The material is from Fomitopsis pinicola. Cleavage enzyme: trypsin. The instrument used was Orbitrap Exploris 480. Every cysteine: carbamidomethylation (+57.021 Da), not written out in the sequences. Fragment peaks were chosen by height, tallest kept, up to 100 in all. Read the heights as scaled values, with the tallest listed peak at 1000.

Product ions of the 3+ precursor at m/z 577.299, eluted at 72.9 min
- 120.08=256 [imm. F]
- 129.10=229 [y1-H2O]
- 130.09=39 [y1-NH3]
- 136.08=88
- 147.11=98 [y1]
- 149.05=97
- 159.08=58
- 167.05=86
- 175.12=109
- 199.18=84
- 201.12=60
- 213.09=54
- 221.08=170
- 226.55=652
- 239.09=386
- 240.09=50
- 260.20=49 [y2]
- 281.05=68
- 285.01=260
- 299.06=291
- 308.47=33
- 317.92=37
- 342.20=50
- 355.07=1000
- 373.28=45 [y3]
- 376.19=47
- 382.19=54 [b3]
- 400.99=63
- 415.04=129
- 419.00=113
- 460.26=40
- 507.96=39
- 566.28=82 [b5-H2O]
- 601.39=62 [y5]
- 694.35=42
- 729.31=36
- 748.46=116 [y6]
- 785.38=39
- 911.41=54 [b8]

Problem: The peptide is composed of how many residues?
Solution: 15 residues.

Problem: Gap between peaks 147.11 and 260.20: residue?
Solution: The step is 113.09; leucine or isoleucine (L/I) has residue mass 113.08 and matches it.

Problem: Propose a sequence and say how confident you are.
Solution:
- MLHTTPDDAFDIIIK [99%]

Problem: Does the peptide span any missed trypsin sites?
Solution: No missed sites.

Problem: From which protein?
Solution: NAD-binding protein (FOMPIDRAFT_1024125, S8E8I2, Fomitopsis schrenkii), residues 114 to 128.

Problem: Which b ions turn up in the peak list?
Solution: b3 and b8.